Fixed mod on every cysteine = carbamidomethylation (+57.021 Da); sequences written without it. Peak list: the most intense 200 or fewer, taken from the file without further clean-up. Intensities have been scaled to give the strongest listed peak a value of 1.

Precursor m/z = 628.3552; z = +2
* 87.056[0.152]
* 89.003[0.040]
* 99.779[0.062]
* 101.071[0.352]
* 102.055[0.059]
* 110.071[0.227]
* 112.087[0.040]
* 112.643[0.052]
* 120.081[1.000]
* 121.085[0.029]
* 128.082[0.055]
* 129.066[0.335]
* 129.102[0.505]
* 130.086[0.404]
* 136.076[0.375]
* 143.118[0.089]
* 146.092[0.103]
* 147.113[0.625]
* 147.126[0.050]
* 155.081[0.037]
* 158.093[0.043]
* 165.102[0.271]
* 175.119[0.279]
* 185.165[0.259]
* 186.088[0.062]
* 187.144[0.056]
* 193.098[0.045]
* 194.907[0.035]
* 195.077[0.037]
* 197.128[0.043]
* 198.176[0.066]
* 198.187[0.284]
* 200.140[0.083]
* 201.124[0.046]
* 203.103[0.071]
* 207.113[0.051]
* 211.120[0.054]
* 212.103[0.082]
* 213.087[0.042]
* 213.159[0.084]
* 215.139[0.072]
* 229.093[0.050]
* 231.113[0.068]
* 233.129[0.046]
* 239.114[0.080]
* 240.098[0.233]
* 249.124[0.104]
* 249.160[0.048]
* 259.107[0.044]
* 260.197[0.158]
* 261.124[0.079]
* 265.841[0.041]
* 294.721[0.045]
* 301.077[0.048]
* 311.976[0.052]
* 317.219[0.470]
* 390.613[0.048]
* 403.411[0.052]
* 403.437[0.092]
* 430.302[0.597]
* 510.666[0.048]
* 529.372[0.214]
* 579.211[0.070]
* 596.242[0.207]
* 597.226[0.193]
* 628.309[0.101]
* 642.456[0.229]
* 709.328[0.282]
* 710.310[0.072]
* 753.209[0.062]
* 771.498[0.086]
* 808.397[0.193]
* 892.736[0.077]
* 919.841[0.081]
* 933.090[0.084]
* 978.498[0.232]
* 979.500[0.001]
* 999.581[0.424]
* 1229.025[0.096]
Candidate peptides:
1. QQNNELVLGLK 0.99
Modifications: none
Formula: C54H94N16O18
Intensity explained: 52%
Measured neutral mass: 1254.696 Da
Ions assigned:
87.056,Imm-N
101.071,a1
102.055,Imm-E
129.102,y1-H2O
130.086,y1-NH3
147.113,y1
185.165,int(LV-CO)
213.159,int(LV)
229.093,int(NN)
239.114,b2-H2O
240.098,b2-NH3
260.197,y2
317.219,y3
430.302,y4
529.372,y5
596.242,b5-H2O
597.226,b5-NH3
642.456,y6
709.328,b6-H2O
710.310,b6-NH3
771.498,y7
808.397,b7-H2O
978.498,b9-H2O
979.500,b9-H2O 13C
999.581,y9

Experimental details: The material is from Schistosoma mansoni. Conditions of this sample: material: esophageal fragment; time: adult, 45 days after mouse infection. The sample was digested using trypsin.